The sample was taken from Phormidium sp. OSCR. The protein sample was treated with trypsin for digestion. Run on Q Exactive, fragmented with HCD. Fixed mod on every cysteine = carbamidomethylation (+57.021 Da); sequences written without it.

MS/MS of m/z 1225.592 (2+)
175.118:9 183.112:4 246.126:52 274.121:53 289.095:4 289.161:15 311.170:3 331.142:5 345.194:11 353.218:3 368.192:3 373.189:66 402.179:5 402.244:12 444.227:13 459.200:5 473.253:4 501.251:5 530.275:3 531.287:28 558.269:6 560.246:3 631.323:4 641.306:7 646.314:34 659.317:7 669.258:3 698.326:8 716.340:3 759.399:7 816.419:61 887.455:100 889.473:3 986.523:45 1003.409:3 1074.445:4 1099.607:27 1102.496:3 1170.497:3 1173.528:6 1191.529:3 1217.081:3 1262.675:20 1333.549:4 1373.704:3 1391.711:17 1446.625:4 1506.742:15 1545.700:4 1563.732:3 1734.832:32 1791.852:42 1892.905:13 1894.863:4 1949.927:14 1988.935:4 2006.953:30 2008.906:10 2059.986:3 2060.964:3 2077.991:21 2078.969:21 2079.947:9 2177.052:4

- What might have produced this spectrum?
  CLVAGGTGPMDEYLVAGIDEINR (near certain)

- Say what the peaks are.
  175.118  y1+
289.161  y2+
402.244  y3+
531.287  y4+
646.314  y5+
759.399  y6+
816.419  y7+
887.455  y8+
986.523  y9+
1099.607  y10+
1262.675  y11+
1391.711  y12+
1506.742  y13+
1734.832  y15+
1791.852  y16+
1892.905  y17+
1949.927  y18+
2006.953  y19+
2077.991  y20+
2177.052  y21+
274.121  b2+
373.189  b3+
444.227  b4+
501.251  b5+
558.269  b6+
659.317  b7+
716.340  b8+
1373.704  y12-H2O+
1988.935  y19-H2O+
2059.986  y20-H2O+
2060.964  y20-NH3+
641.306  b7-H2O+
698.326  b8-H2O+
1170.497  b12-H2O+
1333.549  b13-H2O+
1446.625  b14-H2O+
1545.700  b15-H2O+
246.126  a2+
345.194  a3+
473.253  a5+
530.275  a6+
631.323  a7+
1217.081  precursor-NH3++